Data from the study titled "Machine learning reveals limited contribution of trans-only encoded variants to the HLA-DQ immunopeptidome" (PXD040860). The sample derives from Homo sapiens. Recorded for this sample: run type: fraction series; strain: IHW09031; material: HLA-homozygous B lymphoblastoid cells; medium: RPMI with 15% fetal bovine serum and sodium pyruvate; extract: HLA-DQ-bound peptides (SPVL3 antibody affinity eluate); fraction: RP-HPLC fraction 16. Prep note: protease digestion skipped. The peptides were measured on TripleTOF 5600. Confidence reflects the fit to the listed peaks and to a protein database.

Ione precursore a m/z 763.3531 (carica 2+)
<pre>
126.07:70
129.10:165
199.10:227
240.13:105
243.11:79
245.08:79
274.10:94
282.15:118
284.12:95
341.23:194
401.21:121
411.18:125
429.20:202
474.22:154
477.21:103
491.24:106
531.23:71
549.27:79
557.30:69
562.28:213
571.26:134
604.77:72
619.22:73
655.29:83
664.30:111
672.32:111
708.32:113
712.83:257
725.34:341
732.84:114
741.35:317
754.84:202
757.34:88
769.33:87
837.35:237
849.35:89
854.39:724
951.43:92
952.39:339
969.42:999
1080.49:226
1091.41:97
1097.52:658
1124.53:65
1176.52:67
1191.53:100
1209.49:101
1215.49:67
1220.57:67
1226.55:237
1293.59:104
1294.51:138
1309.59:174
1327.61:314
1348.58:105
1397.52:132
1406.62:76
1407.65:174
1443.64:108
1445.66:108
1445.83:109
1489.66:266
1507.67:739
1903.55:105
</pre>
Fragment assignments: y4 (491.24); y5 +A (562.28); y6 +Y (725.34); y7 +E (854.39); y8 +D (969.42); y9 +K (1097.52); y9 2+ (549.27); y10 +E (1226.55); y11 +T (1327.61); y11 2+ (664.30); y12 2+ +P (712.83); b2 +TP (199.10); b4 +TE (429.20); b5 +K (557.30); b6 +D (672.32); y4-NH3 (474.22); y6-NH3 (708.32); y7-NH3 (837.35); y8-H2O (951.43); y8-NH3 (952.39); y9-NH3 (1080.49); y10-NH3 (1209.49); y10-H2O 2+ (604.77); y11-H2O (1309.59); y12-H2O (1406.62); y12-NH3 (1407.65); b3-H2O (282.15); b4-H2O (411.18); b6-NH3 (655.29); p-NH3 2+ (754.84); int(DE) (245.08)
Ranking:
* TPTEKDEYACRVN (confidence 99%)
PTMs: none | Elemental formula: C63H100N18O24S | Matched intensity: 62% | Backbone bonds with an ion: 9 of 12 | From protein: Beta-2-microglobulin (B2M, P61769) | Protein positions: 91-103 | Species: Homo sapiens | Measured neutral mass: 1524.692 Da